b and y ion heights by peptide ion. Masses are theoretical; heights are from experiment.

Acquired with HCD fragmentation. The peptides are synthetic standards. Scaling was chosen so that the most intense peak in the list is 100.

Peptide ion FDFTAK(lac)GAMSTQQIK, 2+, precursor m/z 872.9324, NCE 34
(147.113, 13%) = y1
(260.197, 6%) = y2
(263.103, 38%) = b2
(388.255, 8%) = y3
(410.171, 8%) = b3
(511.219, 7%) = b4
(516.314, 8%) = y4
(582.256, 4%) = b5
(582.308, 3%) = y10++
(617.362, 12%) = y5
(704.394, 20%) = y6
(782.372, 2%) = b6
(835.434, 23%) = y7
(906.471, 17%) = y8
(910.430, 3%) = b8
(963.493, 100%) = y9
(1041.471, 2%) = b9
(1163.609, 35%) = y10
(1234.646, 21%) = y11
(1335.694, 11%) = y12
(1482.762, 3%) = y13

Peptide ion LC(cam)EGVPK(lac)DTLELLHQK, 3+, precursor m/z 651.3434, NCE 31
(138.089, 2%) = y2++
(147.113, 50%) = y1
(263.161, 5%) = y4++
(275.171, 7%) = y2
(319.703, 1%) = y5++
(384.224, 9%) = y6++
(412.230, 26%) = y3
(440.766, 2%) = y7++
(460.186, 4%) = b4
(525.314, 8%) = y4
(536.753, 4%) = b9++
(548.803, 2%) = y9++
(559.254, 3%) = b5
(638.398, 12%) = y5
(656.307, 2%) = b6
(697.388, 100%) = y11++
(746.922, 4%) = y12++
(767.441, 27%) = y6
(775.433, 1%) = y13++
(839.954, 8%) = y14++
(856.423, 1%) = b7
(880.525, 16%) = y7
(919.969, 3%) = y15++
(971.450, 3%) = b8
(981.573, 7%) = y8
(1096.600, 12%) = y9
(1296.716, 1%) = y10
(1393.769, 13%) = y11

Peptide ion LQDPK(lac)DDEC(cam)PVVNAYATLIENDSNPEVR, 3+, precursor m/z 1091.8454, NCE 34
(175.119, 100%) = y1
(357.177, 68%) = b3
(500.283, 92%) = y4
(930.428, 54%) = y8
(1059.470, 72%) = y9
(1172.554, 64%) = y10

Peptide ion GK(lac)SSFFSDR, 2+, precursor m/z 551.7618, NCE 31
(175.119, 43%) = y1
(258.145, 50%) = b2
(290.142, 3%) = b5++
(290.146, 3%) = y2
(336.161, 1%) = y5++
(345.177, 13%) = b3
(377.178, 11%) = y3
(407.193, 1%) = b7++
(523.251, 2%) = y8++
(524.246, 15%) = y4
(579.277, 1%) = b5
(671.315, 11%) = y5
(726.346, 3%) = b6
(758.347, 27%) = y6
(845.379, 100%) = y7

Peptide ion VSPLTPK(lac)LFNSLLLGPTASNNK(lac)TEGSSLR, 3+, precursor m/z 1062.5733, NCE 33
(175.119, 58%) = y1
(187.108, 27%) = b2
(288.203, 32%) = y2
(375.235, 15%) = y3
(498.292, 42%) = b5
(519.289, 73%) = y5
(648.331, 29%) = y6
(749.379, 42%) = y7
(767.379, 45%) = y14++
(795.890, 32%) = y15++
(949.495, 17%) = y8
(1177.581, 50%) = y10
(1264.613, 92%) = y11
(1335.650, 53%) = y12
(1436.698, 19%) = y13
(1533.750, 79%) = y14
(1590.772, 100%) = y15
(1703.856, 39%) = y16

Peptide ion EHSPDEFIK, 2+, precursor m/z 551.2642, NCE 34
(147.113, 51%) = y1
(260.197, 23%) = y2
(267.109, 100%) = b2
(348.135, 1%) = b6++
(354.141, 26%) = b3
(407.265, 18%) = y3
(486.743, 16%) = y8++
(536.308, 19%) = y4
(566.221, 4%) = b5
(651.335, 9%) = y5
(695.263, 12%) = b6
(748.388, 68%) = y6
(835.420, 78%) = y7
(842.332, 15%) = b7
(955.416, 2%) = b8

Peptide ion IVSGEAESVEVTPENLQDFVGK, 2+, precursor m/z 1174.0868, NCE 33
(147.113, 15%) = y1
(204.134, 36%) = y2
(213.160, 19%) = b2
(300.192, 16%) = b3
(303.203, 17%) = y3
(450.271, 19%) = y4
(486.256, 12%) = b5
(557.293, 9%) = b6
(565.298, 21%) = y5
(686.336, 7%) = b7
(693.357, 24%) = y6
(773.368, 11%) = b8
(806.441, 14%) = y7
(920.484, 19%) = y8
(1001.479, 7%) = b10
(1049.526, 7%) = y9
(1146.579, 100%) = y10
(1247.627, 63%) = y11
(1346.695, 22%) = y12
(1475.738, 26%) = y13
(1574.806, 9%) = y14
(1661.838, 12%) = y15